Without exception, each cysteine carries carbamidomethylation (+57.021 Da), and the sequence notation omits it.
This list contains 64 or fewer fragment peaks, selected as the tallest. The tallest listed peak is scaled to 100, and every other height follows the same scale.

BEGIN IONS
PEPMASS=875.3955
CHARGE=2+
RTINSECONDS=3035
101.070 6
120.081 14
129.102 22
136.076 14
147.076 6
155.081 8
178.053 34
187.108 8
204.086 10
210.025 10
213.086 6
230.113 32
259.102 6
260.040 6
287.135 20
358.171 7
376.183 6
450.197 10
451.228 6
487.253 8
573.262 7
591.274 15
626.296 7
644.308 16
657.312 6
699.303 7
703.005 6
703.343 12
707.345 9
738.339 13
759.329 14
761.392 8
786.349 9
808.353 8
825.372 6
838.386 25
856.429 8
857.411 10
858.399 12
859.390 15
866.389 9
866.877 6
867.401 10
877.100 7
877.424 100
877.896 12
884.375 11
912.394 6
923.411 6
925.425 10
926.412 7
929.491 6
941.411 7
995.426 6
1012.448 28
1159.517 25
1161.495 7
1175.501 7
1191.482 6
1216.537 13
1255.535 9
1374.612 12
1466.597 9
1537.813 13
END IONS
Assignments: Imm-Q at 101.070, Imm-F at 120.081, Imm-Y at 136.076, y2-H2O at 187.108, int GGGS at 259.102, y5-H2O at 358.171, y5 at 376.183, y8-H2O at 573.262, y8 at 591.274, b6 at 707.345, y9 at 738.339, y10 at 825.372, b7 at 838.386, prec-H2O++ at 866.389, prec-NH3++ at 866.877, y11 at 912.394, b8 at 925.425, b9-NH3 at 995.426, b9 at 1012.448, b10 at 1159.517, b11 at 1216.537, b13 at 1374.612
Assignment: YRQTSAMSSFGGTGGGSV
Conf.: probable
Mods: none
Molecular formula: C72H112N22O27S
Calculated monoisotopic mass: 1748.7788 Da
Precursor error: -1.3 ppm
Matched intensity: 32%
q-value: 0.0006
Protein: Keratin, type I cytoskeletal 19 (Krt19, P19001)
Protein positions: 6-23
Measured neutral mass: 1748.776 Da
Order not shown by the fragments: Y1-A6, G12-T13, G14-V18

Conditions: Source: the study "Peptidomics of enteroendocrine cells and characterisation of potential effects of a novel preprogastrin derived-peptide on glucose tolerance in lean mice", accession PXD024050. In terms of species, the sample is from Mus musculus. Protease digestion: not performed. The experiment used Q Exactive as its mass spectrometer.